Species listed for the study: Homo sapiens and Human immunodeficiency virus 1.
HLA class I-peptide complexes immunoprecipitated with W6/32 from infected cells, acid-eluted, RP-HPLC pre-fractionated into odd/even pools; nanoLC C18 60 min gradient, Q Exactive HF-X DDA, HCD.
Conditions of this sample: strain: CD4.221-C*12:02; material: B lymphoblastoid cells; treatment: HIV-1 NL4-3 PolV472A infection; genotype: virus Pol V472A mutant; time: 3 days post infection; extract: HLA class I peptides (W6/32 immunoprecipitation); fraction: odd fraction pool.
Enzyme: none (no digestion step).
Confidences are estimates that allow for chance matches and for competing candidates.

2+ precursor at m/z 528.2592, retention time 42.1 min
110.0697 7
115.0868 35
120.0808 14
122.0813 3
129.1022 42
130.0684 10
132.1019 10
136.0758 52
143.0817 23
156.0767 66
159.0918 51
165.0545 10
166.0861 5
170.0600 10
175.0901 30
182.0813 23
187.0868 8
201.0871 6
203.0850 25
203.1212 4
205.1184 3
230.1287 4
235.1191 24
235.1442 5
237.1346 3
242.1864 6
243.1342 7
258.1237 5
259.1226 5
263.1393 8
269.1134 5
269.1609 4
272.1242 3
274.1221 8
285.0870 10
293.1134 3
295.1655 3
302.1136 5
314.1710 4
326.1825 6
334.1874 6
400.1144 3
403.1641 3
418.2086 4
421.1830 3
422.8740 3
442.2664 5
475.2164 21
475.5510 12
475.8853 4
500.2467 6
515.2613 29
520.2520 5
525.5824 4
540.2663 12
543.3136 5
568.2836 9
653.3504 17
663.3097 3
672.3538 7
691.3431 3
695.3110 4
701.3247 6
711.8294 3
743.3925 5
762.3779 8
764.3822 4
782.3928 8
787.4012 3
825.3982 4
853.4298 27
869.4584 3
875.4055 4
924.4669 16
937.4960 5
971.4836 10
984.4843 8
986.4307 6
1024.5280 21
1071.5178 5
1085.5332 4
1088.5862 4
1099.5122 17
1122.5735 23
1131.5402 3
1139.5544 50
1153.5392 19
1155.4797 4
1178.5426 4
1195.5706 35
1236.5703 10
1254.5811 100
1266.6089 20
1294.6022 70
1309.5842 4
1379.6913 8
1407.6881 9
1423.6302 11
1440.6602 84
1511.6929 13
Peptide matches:
- MAAEIKTEY [confident]
Modified residues: none; Chemical formula: C46H74N10O16S; Monoisotopic mass: 1054.5005 Da; Mass error: +3.2 ppm; Backbone bonds with an ion: 6 of 8; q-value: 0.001; Protein match: Ferroptosis suppressor protein 1 (AIFM2, Q9BRQ8); Location: 157-165; Protein's organism: Homo sapiens; Precursor neutral mass: 1054.504 Da
Assignments: 182.0813 = y(1), 540.2663 = y(4), 653.3504 = y(5), 782.3928 = y(6), 853.4298 = y(7), 924.4669 = y(8), 203.0850 = b(2), 274.1221 = b(3), 403.1641 = b(4), 293.1134 = y(2)-H2O, 764.3822 = y(6)-H2O, 418.2086 = y(7)-H2O²⁺, 175.0901 = a(2), 136.0758 = imm. Y